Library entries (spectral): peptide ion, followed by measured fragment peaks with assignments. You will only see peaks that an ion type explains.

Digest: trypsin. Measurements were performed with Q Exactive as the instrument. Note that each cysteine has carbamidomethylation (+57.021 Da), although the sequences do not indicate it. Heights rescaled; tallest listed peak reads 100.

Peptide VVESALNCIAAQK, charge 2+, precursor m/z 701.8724
129.102 6 y1-H2O
130.087 4 y1-NH3
147.113 14 y1
171.150 100 a2
199.072 4 internal ES-H2O
199.145 69 b2
201.123 4 internal VE-CO
217.082 4 internal ES
229.119 9 internal VE
257.161 3 y2-H2O
258.145 8 y2-NH3
270.109 8 internal ESA-H2O
275.172 8 y2
288.120 6 internal ESA
298.141 3 internal VES-H2O
316.151 4 internal VES
328.187 12 b3
346.209 21 y3
387.188 6 internal VESA
397.209 4 b4-H2O
415.221 5 b4
417.246 28 y4
468.246 8 b5-H2O
486.256 5 b5
530.329 9 y5
690.362 18 y6
787.377 3 y7-NH3
804.405 46 y7
917.490 37 y8
988.528 22 y9
1058.528 3 y10-NH3
1075.560 43 y10
1186.591 8 y11-H2O
1204.601 50 y11
Chance of being right: 99%

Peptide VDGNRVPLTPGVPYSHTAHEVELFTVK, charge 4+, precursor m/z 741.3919
254.150 18 internal PGV
369.697 7 b7 2+
476.765 10 b9 2+
542.271 8 b5
553.802 7 b11 2+
586.634 22 y15 3+
641.338 21 b6
671.017 25 y18 3+
749.388 12 y13 2+
830.926 6 y14 2+
835.489 7 y7
851.475 28 b8
870.447 11 y15-H2O 2+
870.938 8 y15-NH3 2+
879.449 100 y15 2+
934.513 14 b9-H2O
952.524 57 b9
957.492 13 y17 2+
1006.021 45 y18 2+
1006.521 61 y18 2+ iso1
1101.601 7 y9
1106.597 18 b11
1172.637 8 y10
1205.666 13 b12
1273.682 7 y11
Chance of being right: 99%

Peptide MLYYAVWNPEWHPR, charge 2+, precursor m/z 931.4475
136.076 30 immonium Y
159.092 8 immonium W
217.138 33 a2
245.132 37 b2
272.172 32 y2
299.139 11 internal YY-CO
327.133 11 internal YY
398.172 19 internal YYA
408.196 35 b3
409.231 13 y3
511.257 12 internal LYYA
571.261 9 b4
595.311 14 y4
614.303 10 a5
642.293 16 b5
741.363 12 b6
809.386 8 y12 2+
809.887 9 y12 2+ iso1
821.407 70 y6
927.445 8 b7
935.450 59 y7
1121.530 100 y8
1220.596 52 y9
1291.632 41 y10
1454.695 24 y11
1455.698 25 y11 iso1
1617.759 10 y12
Chance of being right: 99%

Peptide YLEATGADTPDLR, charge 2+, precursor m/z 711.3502
136.076 69 immonium Y
173.092 5 internal AT
175.120 7 y1
183.077 2 internal EA-H2O
201.088 8 internal EA
243.135 12 internal LE
249.160 100 a2
277.155 63 b2
284.124 6 internal EAT-H2O
288.203 51 y2
302.135 4 internal EAT
314.172 10 internal LEA
406.198 28 b3
449.241 2 a4
464.230 2 y9-H2O 2+
473.235 4 y9 2+
477.233 9 b4
483.258 4 y4-NH3
500.286 14 y4
564.272 5 y11-H2O 2+
578.282 5 b5
601.332 35 y5
716.359 24 y6
787.396 18 y7
844.417 70 y8
927.454 2 y9-H2O
945.467 57 y9
998.484 5 y10-H2O
1016.503 51 y10
1128.520 5 y11-NH3
1145.548 48 y11
Chance of being right: 99%